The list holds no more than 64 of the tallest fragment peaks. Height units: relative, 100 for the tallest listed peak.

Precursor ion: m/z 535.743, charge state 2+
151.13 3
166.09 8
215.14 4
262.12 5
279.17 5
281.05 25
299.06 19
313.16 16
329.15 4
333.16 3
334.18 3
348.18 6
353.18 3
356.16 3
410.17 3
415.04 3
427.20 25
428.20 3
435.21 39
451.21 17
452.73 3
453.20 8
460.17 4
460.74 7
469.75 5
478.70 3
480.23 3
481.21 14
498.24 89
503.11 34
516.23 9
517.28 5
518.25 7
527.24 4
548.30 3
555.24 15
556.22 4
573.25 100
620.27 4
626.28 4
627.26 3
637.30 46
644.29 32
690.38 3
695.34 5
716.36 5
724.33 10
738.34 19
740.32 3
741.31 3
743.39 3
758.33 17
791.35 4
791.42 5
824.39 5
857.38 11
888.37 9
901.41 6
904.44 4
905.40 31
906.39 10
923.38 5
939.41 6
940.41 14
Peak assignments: 166.09 = y1 +F, 313.16 = y2 +F, 427.20 = y3 +N, 498.24 = y4 +A, 460.17 = b4, 573.25 = b5 +I, 644.29 = b6 +A, 758.33 = b7 +N, 905.40 = b8 +F, 410.17 = y3-NH3, 480.23 = y4-H2O, 481.21 = y4-NH3, 555.24 = b5-H2O, 556.22 = b5-NH3, 626.28 = b6-H2O, 627.26 = b6-NH3, 740.32 = b7-H2O, 741.31 = b7-NH3, 888.37 = b8-NH3, 262.12 = int(NF), 333.16 = int(ANF)
Possible identities:
#1 TENDIANFF	near certain
PTMs: none; Elemental formula: C48H67N11O17; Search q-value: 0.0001
Probably mixed in: FFDNISSEL (2+, m/z 536.25): 348.18 = y3, 435.21 = y4, 548.30 = y5, 637.30 = b5, 724.33 = b6, 940.41 = b8

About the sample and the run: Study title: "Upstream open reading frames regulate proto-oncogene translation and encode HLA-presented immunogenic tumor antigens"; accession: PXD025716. Sample organism: Homo sapiens. The sample: material: CD34-enriched hematopoietic progenitor cells from mobilized blood; clinical group: benign (no hematological malignancy); extract: HLA class I peptides (W6/32 immunoaffinity); method: nano-LC-MS/MS, Orbitrap Fusion Lumos, CID, positive. Enzyme field: none; sample not digested. Fragmentation = CID.